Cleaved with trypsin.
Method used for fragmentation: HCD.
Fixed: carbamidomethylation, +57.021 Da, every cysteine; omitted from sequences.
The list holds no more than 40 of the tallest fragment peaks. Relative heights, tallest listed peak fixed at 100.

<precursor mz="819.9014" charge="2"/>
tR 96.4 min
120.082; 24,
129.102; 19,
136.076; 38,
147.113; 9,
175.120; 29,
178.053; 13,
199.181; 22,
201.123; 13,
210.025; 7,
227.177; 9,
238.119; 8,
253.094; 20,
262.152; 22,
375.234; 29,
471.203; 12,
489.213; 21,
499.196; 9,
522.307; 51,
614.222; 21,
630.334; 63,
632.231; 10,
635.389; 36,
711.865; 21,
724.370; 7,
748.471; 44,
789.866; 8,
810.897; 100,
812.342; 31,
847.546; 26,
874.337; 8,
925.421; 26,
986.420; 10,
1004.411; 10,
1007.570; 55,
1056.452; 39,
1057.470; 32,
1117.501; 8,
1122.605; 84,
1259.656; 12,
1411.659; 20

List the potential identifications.
ESYHDCVLLFLSR [secure]

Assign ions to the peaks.
120.08 is F immonium, 136.08 is Y immonium, 175.12 is y1, 199.18 is internal LL-CO, 201.12 is internal LS, 227.18 is internal LL, 253.09 is internal HD, 262.15 is y2, 375.23 is y3, 499.20 is b4-H2O, 522.31 is y4, 614.22 is b5-H2O, 630.33 is y10++, 632.23 is b5, 635.39 is y5, 711.87 is y11++, 748.47 is y6, 810.90 is precursor-H2O++, 847.55 is y7, 986.42 is b8-H2O, 1004.41 is b8, 1007.57 is y8, 1117.50 is b9, 1122.61 is y9, 1259.66 is y10